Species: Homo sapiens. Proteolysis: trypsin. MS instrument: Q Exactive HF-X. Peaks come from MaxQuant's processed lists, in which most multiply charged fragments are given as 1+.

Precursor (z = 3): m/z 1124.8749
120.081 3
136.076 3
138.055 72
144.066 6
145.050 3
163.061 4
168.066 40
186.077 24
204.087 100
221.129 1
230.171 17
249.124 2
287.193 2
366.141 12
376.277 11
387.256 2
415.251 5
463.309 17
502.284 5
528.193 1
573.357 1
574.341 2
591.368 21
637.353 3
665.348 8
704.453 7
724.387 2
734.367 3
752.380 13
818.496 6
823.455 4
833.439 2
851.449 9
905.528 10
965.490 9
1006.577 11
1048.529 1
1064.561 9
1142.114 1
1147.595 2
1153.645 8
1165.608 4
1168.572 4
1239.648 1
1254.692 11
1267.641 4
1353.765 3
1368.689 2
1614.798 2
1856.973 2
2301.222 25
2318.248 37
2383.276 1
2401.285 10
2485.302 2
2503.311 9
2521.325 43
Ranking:
1. (+229.16)-GQSYSVN(+1054.37)VTFTSNIQSK(+229.16), probability 90%
Modifications: a TMT 6/10/11-plex tag on the N-terminus, an N-glycan of composition HexNAc2Hex4 on N7 and a TMT 6/10/11-plex tag on K17 | Precursor mass error: +0.3 ppm | Backbone bonds with an ion: 16 of 16 | Protein match: NPC intracellular cholesterol transporter 2 (NPC2, P61916) | Residues: 52-68 | Residues whose order the peaks leave open: none
Ions assigned: 376.277 y1; 463.309 y2; 591.368 y3; 704.453 y4; 818.496 y5; 905.528 y6; 1006.577 y7; 1153.645 y8; 1254.692 y9; 1353.765 y10; 287.193 b1; 415.251 b2; 502.284 b3; 665.348 b4; 752.380 b5; 851.449 b6; 965.490 b7; 1064.561 b8; 1165.608 b9; 1614.798 b13; 573.357 y3-H2O; 574.341 y3-NH3; 734.367 b5-H2O; 833.439 b6-H2O; 1147.595 b9-H2O; 387.256 a2; 637.353 a4; 724.387 a5; 823.455 a6; 138.055 ox HexNAc fragment; 144.066 ox HexNAc fragment; 168.066 ox HexNAc-2H2O; 186.077 ox HexNAc-H2O; 204.087 ox HexNAc; 366.141 ox HexHexNAc; 528.193 ox Hex2HexNAc; 2318.248 Y0; 2521.325 Y1; 221.129 int TF-CO; 249.124 int TF; 120.081 imm F; 136.076 imm Y; 230.171 whole tag